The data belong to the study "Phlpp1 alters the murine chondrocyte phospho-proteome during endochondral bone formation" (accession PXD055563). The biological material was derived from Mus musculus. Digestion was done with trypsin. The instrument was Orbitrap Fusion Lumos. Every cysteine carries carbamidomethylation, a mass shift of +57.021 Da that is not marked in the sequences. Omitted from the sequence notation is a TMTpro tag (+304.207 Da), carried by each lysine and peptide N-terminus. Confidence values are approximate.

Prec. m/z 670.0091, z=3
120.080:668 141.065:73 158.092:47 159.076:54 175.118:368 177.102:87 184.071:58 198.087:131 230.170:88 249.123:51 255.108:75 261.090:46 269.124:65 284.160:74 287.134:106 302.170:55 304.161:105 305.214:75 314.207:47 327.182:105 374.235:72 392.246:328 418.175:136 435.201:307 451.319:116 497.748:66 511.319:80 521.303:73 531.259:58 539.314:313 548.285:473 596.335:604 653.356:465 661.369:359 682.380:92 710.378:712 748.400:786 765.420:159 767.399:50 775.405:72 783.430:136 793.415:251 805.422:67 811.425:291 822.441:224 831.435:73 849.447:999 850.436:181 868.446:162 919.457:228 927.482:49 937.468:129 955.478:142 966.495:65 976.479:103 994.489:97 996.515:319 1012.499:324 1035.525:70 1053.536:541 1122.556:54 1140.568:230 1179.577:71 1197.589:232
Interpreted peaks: {"175.118": "y1", "304.161": "y2", "435.201": "y3", "548.285": "y4", "661.369": "y5", "748.400": "y6", "849.447": "y7", "996.515": "y8", "1053.536": "y9", "1140.568": "y10", "1197.589": "y11", "392.246": "b1", "539.314": "b2", "596.335": "b3", "653.356": "b4", "710.378": "b5", "811.425": "b6", "868.446": "b7", "955.478": "b8", "1012.499": "b9", "158.092": "y1-NH3", "287.134": "y2-NH3", "418.175": "y3-NH3", "531.259": "y4-NH3", "831.435": "y7-H2O", "1035.525": "y9-H2O", "1122.556": "y10-H2O", "1179.577": "y11-H2O", "521.303": "b2-H2O", "793.415": "b6-H2O", "850.436": "b7-H2O", "937.468": "b8-H2O", "994.489": "b9-H2O", "511.319": "a2", "682.380": "a5", "783.430": "a6", "927.482": "a8", "141.065": "int. GT-H2O", "159.076": "int. GT", "249.123": "int. FT", "261.090": "int. ME", "284.160": "int. TSL-H2O", "302.170": "int. TSL", "314.207": "int. SLL", "120.080": "immonium F", "305.214": "intact tag"}
Sequence: SFGGGTGSGFTSLLMER (very high)
Modified residues: only the fixed ones | Formula: C81[13C]7H139N21[15N]2O28S | Theoretical neutral mass: 2007.0056 Da | Matched intensity: 86% | Order taken from the database: none